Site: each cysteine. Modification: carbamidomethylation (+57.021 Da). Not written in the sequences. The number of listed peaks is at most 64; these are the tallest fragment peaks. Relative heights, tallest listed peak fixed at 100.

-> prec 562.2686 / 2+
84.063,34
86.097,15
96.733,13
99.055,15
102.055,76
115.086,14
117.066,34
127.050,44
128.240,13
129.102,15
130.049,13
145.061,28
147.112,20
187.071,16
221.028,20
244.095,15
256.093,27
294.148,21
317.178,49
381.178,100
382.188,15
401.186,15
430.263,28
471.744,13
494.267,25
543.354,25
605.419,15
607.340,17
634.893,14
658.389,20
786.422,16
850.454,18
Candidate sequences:
  GSEGADLISM[Oxidation]K	0.99
Mods: oxidation on M10; Calculated mass: 1122.5227 Da; Bonds covered: 6 of 10; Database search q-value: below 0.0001; Protein's organism: Streptococcus pneumoniae; Measured neutral mass: 1122.523 Da; Residues the ladder does not order: G1-S2, E3-D6
Marked peaks:
  86.10 Imm-L/I
  102.06 Imm-E
  117.07 a2
  127.05 b2-H2O
  129.10 y1-H2O
  145.06 b2
  147.11 y1
  187.07 EG internal
  244.10 GAD internal
  256.09 b3-H2O
  294.15 y2
  381.18 y3
  430.26 y4-CH4SO
  494.27 y4
  607.34 y5

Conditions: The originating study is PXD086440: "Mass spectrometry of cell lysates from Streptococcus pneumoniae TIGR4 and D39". Species in the dataset: Streptococcus pneumoniae TIGR4 and Streptococcus pneumoniae D39. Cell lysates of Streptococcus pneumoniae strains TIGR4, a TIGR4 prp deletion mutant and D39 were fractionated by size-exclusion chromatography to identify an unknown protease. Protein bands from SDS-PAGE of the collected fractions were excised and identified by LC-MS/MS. Conditions of this sample: strain: D39; genotype: wild type; material: cell lysate; extract: size-exclusion fractions 4-5, >10 kDa, SDS-PAGE band. Digestion of the proteins employed trypsin. Which instrument? Q Exactive HF.